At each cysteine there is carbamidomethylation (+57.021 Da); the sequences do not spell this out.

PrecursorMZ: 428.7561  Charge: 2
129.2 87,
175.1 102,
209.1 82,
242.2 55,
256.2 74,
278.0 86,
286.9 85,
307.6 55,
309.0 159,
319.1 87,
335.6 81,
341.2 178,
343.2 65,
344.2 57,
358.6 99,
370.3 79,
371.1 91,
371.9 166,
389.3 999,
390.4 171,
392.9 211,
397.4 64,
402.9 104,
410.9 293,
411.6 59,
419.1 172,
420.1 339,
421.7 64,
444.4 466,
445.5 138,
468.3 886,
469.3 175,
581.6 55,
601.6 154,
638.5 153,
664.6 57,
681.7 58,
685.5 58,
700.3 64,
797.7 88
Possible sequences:
1. RVPDITR (0.70)
Neutral mass: 855.498 Da
Matched peaks:
389.3	y3
468.3	b4
420.1	p-H2O++
469.3	b4 13C
390.4	y3 13C
601.6	y5
175.1	y1
129.2	a1
256.2	b2
700.3	y6
664.6	b6-H2O
581.6	b5

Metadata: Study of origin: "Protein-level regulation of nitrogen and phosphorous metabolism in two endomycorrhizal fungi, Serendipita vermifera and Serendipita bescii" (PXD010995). Origin (species): Serendipita vermifera MAFF 305830. Sample details: method: 2D LC-MS/MS, LTQ Orbitrap. Cleavage enzyme: trypsin. Fragment m/z values are accurate only to about 0.5.